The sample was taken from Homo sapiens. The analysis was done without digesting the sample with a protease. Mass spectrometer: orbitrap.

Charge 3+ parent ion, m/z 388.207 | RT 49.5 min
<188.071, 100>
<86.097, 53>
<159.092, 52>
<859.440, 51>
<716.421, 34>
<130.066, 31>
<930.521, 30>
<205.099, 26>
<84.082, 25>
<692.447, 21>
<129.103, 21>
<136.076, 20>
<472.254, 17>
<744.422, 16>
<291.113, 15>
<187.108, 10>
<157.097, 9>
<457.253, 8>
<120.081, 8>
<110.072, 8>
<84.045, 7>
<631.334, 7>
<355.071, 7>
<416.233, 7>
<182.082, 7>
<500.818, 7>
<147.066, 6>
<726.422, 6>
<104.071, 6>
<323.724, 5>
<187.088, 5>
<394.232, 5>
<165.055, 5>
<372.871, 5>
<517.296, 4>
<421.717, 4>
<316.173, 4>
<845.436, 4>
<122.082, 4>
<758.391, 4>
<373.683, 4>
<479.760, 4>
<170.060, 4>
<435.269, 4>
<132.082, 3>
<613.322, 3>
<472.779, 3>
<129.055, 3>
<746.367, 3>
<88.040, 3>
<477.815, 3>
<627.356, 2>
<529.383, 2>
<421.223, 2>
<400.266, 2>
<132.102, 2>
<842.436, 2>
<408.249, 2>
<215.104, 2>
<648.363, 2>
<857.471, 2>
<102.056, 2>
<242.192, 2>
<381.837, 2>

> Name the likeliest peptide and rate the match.
TMRKNIDVW
Certainty: confident

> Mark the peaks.
205.099: y1
930.521: y7
517.296: b4
631.334: b5
316.173: b5++
744.422: b6
859.440: b7
479.760: b8++
187.088: y1-H2O
457.253: y7-NH3++
613.322: b5-H2O
726.422: b6-H2O
842.436: b7-NH3
421.223: b7-H2O++
421.717: b7-NH3++
84.082: Imm-K-NH3
86.097: Imm-L/I
88.040: Imm-D
159.092: Imm-W

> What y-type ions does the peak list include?
y1 and y7.

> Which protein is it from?
RNA cytosine C(5)-methyltransferase NSUN2 (NSUN2, Q08J23), residues 276 to 284.

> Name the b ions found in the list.
b4, b5, b6, b7 and b8.

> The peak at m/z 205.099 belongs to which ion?
The ion observed at m/z 205.099 is y1. It represents the last residue (W), charge 1+.